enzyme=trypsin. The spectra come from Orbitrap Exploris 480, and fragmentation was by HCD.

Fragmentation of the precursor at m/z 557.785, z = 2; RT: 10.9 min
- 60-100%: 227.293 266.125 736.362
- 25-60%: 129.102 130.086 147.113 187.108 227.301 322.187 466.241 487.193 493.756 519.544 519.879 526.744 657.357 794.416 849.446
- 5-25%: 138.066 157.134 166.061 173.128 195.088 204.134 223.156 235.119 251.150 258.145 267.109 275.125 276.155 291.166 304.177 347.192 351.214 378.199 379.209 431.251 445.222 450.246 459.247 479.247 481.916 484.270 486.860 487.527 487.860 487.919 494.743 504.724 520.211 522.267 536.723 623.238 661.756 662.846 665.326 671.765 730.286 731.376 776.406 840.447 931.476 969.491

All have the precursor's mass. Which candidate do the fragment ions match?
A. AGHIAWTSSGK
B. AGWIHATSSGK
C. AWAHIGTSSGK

A. Count the b and y ions that match: 13 for A, 7 for B and 6 for C.

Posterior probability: 0.99
Matched peaks:
- b3, 266.13
- y7, 736.36
- y9++, 493.76
- y2-NH3, 187.11
- y1, 147.11
- y1-H2O, 129.10
- y8, 849.45
- HIA internal, 322.19
- y1-NH3, 130.09
- y6, 665.33
- b4, 379.21
- y10++, 522.27
- b5, 450.25
- y4, 378.20
- a4, 351.21
- y5, 479.25
- y3, 291.17
- y2, 204.13